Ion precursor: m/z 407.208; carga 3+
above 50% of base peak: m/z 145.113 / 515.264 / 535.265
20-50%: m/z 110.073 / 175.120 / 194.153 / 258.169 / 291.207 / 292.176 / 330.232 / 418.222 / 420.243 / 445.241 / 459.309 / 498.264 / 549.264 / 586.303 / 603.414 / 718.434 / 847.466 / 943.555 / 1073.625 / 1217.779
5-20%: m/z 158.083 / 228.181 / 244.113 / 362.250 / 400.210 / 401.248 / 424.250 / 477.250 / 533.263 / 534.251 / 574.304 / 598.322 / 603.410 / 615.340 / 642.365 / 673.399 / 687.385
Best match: (itraq4)-FQDVAPQDR
Chance of being right: 99%
Mods: an iTRAQ 4-plex tag on the N-terminus
Molecular formula: C50[13C]3H82N15[15N]O17
Calculated mass: 1218.6115 Da
Share of listed intensity explained: 26%
Backbone bonds with an ion: 6 of 8
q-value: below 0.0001
Residues whose order the peaks leave open: P6-D8
Fragment assignments: 175.120 (y1), 292.176 (b1), 420.243 (b2), 515.264 (y4), 535.265 (b3), 586.303 (y5)

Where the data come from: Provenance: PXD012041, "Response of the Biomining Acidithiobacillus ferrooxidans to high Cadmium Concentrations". Origin (species): Acidithiobacillus ferrooxidans ATCC 53993. Sample details: strain: ATCC 53993; material: cells; itraq mix: control (114), adapted to 100 mM CdSO4 (115), 60 min shock in 75 mM CdSO4 (116). The digest was prepared with trypsin. Instrument = TripleTOF 5600.